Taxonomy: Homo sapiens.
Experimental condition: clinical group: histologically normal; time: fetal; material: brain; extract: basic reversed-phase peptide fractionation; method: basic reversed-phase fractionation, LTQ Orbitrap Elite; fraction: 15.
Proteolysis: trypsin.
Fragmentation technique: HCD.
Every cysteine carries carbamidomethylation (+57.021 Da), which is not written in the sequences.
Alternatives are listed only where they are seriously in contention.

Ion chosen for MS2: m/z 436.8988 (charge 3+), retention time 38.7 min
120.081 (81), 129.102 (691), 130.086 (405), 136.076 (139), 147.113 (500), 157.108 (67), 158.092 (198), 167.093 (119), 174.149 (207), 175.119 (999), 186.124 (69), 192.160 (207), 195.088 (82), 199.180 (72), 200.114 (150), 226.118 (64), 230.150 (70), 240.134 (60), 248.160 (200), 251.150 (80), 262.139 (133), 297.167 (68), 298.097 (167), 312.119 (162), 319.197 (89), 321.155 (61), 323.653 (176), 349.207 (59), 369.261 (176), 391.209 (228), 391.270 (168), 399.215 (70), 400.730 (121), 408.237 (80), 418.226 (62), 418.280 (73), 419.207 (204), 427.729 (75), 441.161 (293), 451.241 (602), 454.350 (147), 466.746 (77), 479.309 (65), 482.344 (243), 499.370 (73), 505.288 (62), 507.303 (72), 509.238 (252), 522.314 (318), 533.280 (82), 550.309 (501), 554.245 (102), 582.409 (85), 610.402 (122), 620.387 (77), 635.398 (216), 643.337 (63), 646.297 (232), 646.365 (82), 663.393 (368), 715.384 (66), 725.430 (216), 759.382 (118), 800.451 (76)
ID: [Carbamyl]-RPPGVLHCTTK
Estimated confidence: confident
Chemical formula: C55H93N19O16S
Calculated mass: 1307.6768 Da
Precursor mass error: -1.7 ppm
Share of listed intensity explained: 47%
Species: Homo sapiens
Observed mass: 1307.675 Da
Fragment assignments: 129.102 is y1-H2O | 130.086 is y1-NH3 | 147.113 is y1 | 200.114 is b1 | 230.150 is y2-H2O | 248.160 is y2 | 297.167 is b2 | 323.653 is y5++ | 349.207 is y3 | 400.730 is b7++ | 451.241 is b4 | 509.238 is y4 | 522.314 is a5 | 533.280 is b5-NH3 | 550.309 is b5 | 635.398 is a6 | 646.297 is y5 | 646.365 is b6-NH3 | 663.393 is b6 | 759.382 is y6 | 800.451 is b7